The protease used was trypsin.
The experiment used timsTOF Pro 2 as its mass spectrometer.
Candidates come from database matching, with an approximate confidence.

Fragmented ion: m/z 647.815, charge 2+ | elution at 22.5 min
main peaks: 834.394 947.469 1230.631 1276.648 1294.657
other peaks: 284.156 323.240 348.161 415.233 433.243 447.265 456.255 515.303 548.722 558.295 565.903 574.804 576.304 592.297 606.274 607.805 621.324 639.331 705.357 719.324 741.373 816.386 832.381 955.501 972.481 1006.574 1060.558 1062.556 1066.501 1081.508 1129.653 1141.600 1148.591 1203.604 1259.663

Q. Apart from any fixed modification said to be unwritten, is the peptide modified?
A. Yes. The peptide carries the following: oxidation on M1.

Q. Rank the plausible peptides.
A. M[+15.9949]SLIEEEGSKR, probability 99%

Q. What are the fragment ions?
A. 348.161 (b3+) | 447.265 (y4+) | 558.295 (y5-H2O+) | 576.304 (y5+) | 705.357 (y6+) | 719.324 (b6+) | 816.386 (y7-H2O+) | 834.394 (y7+) | 947.469 (y8+) | 1060.558 (y9+)

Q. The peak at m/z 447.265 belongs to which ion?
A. The peak at m/z 447.265 comes from y4+, that is, the last 4 residues (GSKR), charge 1+.

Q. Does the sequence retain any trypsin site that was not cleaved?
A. Missed sites: 1, after K10.